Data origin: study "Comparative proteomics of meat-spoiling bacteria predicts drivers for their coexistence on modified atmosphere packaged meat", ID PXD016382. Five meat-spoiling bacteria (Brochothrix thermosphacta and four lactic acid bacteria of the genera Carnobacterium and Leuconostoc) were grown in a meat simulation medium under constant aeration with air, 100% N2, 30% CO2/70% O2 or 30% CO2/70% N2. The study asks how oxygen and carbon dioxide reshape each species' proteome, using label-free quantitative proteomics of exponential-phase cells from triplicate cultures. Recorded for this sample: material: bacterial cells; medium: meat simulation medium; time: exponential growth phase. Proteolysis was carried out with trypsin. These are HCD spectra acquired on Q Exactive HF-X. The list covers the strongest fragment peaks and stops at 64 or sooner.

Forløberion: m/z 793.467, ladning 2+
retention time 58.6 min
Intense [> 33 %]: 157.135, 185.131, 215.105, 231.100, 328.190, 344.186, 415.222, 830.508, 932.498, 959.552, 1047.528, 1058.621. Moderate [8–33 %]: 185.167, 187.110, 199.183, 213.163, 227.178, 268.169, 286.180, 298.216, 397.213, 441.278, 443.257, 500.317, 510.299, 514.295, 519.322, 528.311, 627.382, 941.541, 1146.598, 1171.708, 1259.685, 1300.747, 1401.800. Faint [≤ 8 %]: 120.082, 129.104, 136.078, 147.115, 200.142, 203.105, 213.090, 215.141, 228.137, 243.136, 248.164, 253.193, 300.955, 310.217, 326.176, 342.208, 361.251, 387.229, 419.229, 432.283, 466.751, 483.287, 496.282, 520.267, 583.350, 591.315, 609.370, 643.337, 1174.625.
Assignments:
* 147.115 = y(1) +K
* 248.164 = y(2) +T
* 361.251 = y(3) +L
* 432.283 = y(4) +A
* 519.322 = y(5) +S
* 830.508 = y(8) +PTI
* 959.552 = y(9) +E
* 1058.621 = y(10) +V
* 1171.708 = y(11) +L
* 1300.747 = y(12) +E
* 1401.800 = y(13) +T
* 185.131 = b(2) +AI
* 286.180 = b(3) +T
* 415.222 = b(4) +E
* 528.311 = b(5) +L
* 627.382 = b(6) +V
* 129.104 = y(1)-H2O
* 941.541 = y(9)-H2O
* 268.169 = b(3)-H2O
* 397.213 = b(4)-H2O
* 510.299 = b(5)-H2O
* 609.370 = b(6)-H2O
* 157.135 = a(2)
* 387.229 = a(4)
* 500.317 = a(5)
* 185.167 = int(LV-CO)
* 203.105 = int(TE-CO)
* 213.090 = int(TE-H2O)
* 213.163 = int(LV)
* 215.141 = int(IT)
* 231.100 = int(TE)
* 243.136 = int(EL)
* 326.176 = int(VEP)
* 342.208 = int(ELV)
* 344.186 = int(ITE)
* 443.257 = int(TELV)
* 583.350 = int(PTISAL)
Assignment: AITELVEPTISALTK
Estimated confidence: confident, 99%
Mods: none; Chemical formula: C71H124N16O24; Cleavages seen: 11 of 14; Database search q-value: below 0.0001; Protein: Phosphoribosylamine--glycine ligase (purD, A0AB35FZ96); Species: Leuconostoc gelidum; Neutral mass: 1584.919 Da; Order taken from the database: A1-I2, P8-I10
Probably co-isolated: DVLLVDPMLATGGSAK, charge 2, m/z 793.94; its peaks: b(2) 215.105, b(3) 328.190, y(5) 419.229, b(4) 441.278, y(7) 591.315, y(10) 932.498, y(11) 1047.528, y(12) 1146.598, y(13) 1259.685